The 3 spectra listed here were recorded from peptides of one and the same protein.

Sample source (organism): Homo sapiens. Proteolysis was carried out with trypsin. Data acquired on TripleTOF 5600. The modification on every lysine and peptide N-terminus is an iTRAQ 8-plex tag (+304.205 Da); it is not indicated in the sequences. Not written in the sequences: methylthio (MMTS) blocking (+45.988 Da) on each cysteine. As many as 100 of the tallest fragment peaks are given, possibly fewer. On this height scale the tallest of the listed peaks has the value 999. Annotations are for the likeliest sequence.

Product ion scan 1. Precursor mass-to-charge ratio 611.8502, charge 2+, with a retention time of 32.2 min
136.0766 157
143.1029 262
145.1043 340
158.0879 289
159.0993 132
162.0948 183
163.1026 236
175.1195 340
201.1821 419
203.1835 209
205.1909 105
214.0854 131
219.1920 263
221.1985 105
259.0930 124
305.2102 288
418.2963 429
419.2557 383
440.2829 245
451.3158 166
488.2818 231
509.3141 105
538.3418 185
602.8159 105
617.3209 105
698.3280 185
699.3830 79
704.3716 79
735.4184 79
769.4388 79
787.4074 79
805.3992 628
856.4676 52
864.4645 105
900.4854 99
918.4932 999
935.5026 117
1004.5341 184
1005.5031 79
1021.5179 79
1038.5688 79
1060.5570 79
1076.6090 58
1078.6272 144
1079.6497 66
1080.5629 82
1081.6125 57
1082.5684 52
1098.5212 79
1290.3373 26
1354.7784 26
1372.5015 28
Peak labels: y(7) = 805.3992; b(1) = 418.2963; y(1) = 175.1195; tag ion = 305.2102; y(4) = 488.2818; b(6) = 935.5026; y(5) = 617.3209; b(5) = 864.4645; b(4) = 735.4184; y(7)-18 = 787.4074
Candidate: ISTEEAIR (0.99)

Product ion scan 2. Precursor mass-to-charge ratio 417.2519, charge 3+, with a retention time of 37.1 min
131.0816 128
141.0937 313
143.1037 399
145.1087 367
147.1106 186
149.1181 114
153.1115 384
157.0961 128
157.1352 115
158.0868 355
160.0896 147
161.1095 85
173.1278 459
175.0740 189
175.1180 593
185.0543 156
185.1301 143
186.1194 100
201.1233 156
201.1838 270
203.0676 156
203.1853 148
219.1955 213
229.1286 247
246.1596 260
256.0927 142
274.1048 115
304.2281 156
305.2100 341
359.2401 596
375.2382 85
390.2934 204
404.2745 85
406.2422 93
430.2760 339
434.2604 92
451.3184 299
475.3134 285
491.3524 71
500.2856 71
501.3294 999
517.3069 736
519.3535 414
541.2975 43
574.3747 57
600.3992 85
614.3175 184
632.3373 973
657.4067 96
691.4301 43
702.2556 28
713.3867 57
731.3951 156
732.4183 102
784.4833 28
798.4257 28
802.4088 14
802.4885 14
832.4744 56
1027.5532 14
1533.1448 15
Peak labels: b(2)-18 = 501.3294; y(6) = 632.3373; y(5) = 517.3069; y(3) = 359.2401; y(1) = 175.1180; TV-28 internal = 173.1278; b(2) = 519.3535; tag ion = 305.2100; y(4) = 430.2760; y(2) = 246.1596; y(2)-17 = 229.1286; y(6)-18 = 614.3175; DS-18 internal = 185.0543; TV internal = 201.1233; DS internal = 203.0676; y(7) = 731.3951; AI internal = 185.1301; DSA-18 internal = 256.0927; AI-28 internal = 157.1352; DSA internal = 274.1048; b(3)-18 = 600.3992; a(2) = 491.3524; y(5)-17 = 500.2856; y(7)-18 = 713.3867
Candidate: LTVDSAIAR (0.99)

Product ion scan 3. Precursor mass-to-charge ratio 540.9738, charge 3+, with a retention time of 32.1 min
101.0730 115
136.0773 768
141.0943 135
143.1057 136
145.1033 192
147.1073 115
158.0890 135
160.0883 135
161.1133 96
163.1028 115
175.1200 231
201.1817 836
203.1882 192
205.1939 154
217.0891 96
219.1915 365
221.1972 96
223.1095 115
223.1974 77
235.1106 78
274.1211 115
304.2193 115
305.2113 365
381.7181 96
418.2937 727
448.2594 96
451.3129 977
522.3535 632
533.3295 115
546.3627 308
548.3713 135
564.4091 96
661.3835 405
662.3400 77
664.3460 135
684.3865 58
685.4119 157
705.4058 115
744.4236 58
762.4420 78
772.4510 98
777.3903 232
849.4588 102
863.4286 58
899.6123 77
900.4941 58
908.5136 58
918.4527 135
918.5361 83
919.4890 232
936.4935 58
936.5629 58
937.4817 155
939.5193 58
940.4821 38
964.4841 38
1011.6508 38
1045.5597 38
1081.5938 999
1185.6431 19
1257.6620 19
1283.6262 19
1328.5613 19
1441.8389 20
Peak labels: y(1) = 451.3129; imm Y = 136.0773; b(1) = 418.2937; y(2) = 522.3535; b(3) = 661.3835; tag ion = 305.2113; b(2) = 546.3627; y(3) = 685.4119; b(5) = 849.4588; y(4) = 772.4510; b(4) = 762.4420; b(4)-18 = 744.4236; b(6) = 936.4935
Candidate: LQDTSSYAK (0.99)

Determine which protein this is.
Desmoplakin (DSP, P15924).